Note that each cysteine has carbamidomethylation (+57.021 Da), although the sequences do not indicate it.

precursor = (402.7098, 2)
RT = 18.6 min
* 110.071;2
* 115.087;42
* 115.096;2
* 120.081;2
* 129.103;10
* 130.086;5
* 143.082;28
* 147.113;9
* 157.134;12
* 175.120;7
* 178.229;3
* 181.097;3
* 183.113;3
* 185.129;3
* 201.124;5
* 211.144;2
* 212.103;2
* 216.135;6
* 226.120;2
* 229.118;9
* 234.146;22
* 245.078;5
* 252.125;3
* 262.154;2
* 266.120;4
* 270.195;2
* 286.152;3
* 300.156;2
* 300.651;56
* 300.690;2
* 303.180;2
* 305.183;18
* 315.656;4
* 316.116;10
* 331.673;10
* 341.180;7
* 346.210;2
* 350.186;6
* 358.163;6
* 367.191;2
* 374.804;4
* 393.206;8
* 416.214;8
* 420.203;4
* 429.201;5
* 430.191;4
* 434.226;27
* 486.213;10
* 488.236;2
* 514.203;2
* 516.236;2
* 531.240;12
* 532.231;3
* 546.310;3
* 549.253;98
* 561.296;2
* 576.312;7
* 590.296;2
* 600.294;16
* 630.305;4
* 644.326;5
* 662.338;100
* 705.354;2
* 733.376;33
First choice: AALEEGSK
Reliability: 0.40
Other candidates: AAELEGSK (0.35); something unlisted (0.25)
Peaks accounted for, assuming the first: 662.338 y6, 549.253 y5, 115.087 a2, 733.376 y7, 143.082 b2, 234.146 y2, 157.134 internal AL-CO, 531.240 y5-H2O, 331.673 y6 2+, 129.103 y1-H2O, 316.116 internal EEG, 147.113 y1, 216.135 y2-H2O, 429.201 internal LEEG, 644.326 y6-H2O, 130.086 y1-NH3, 185.129 internal AL, 532.231 y5-NH3, 367.191 y7 2+

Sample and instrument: Digestion of the proteins employed trypsin. Mass spectrometer Orbitrap Fusion Lumos, fragmentation HCD.